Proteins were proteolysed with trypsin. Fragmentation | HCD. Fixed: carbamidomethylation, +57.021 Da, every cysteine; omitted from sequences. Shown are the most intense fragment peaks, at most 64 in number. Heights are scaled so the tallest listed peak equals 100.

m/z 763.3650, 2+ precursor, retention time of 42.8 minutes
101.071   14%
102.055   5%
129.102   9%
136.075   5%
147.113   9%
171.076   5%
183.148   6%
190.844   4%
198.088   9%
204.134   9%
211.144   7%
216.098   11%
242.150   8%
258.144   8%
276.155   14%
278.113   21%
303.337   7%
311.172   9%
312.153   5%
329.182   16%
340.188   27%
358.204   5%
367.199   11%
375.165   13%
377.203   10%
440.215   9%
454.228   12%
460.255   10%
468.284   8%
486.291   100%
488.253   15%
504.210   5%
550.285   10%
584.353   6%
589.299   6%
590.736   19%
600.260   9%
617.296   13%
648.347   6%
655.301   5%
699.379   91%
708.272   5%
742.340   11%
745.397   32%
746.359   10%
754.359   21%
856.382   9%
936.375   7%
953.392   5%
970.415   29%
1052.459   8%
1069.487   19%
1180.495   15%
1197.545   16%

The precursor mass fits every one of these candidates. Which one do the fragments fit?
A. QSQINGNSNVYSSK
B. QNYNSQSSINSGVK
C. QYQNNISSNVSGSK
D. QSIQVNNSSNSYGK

(D)

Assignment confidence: very high, 99%
Fragment assignments:
y9 970.415
p-H2O²⁺ 754.359
y10 1069.487
y11 1197.545
b3 329.182
a1 101.071
y4 454.228
b2 216.098
y7 742.340
y3 367.199
b4-NH3 440.215
b3-H2O 311.172
y1-H2O 129.102
b2-H2O 198.088
y8 856.382
y2 204.134
y1 147.113
y10-NH3 1052.459
y9-NH3 953.392
y6 655.301
imm Y 136.075
b3-NH3 312.153